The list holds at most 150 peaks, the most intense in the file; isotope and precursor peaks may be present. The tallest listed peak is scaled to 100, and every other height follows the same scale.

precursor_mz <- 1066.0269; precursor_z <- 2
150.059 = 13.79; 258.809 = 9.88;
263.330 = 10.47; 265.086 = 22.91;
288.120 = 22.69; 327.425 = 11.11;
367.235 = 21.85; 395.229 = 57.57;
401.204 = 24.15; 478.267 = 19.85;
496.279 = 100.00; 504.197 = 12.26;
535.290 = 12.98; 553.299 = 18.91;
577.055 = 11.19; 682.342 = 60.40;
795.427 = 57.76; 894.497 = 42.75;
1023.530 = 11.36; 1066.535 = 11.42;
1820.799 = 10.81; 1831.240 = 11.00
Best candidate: [Gln->pyro-Glu]-QAVITGELVEIITGATASEDM
Probability correct: 0.90
Molecular formula: C91H151N21O35S; Precursor mass error: -0.5 ppm; Bonds covered: 9 of 20; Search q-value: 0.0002; Taxon: Verticillium dahliae; Stretches of unproven order: Q1-I4, I11-E19
Fragment matches:
  150.059 y(1)
  265.086 y(2)
  395.229 b(4)
  496.279 b(5)
  553.299 b(6)
  682.342 b(7)
  795.427 b(8)
  894.497 b(9)
  1023.530 b(10)
  478.267 b(5)-H2O
  535.290 b(6)-H2O
  367.235 a(4)
  288.120 internal TGE
  401.204 internal ITGE

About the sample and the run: This sample is of Verticillium dahliae JR2 origin. Sample conditions: strain: JR2; material: mycelium; medium: potato dextrose medium; time: 72 h growth; extract: GFP-Trap affinity pull-down. Proteins were subjected to digestion with trypsin. Acquisition instrument: Q Exactive HF. Fragments with a clear isotope pattern were recalculated as singly charged ions.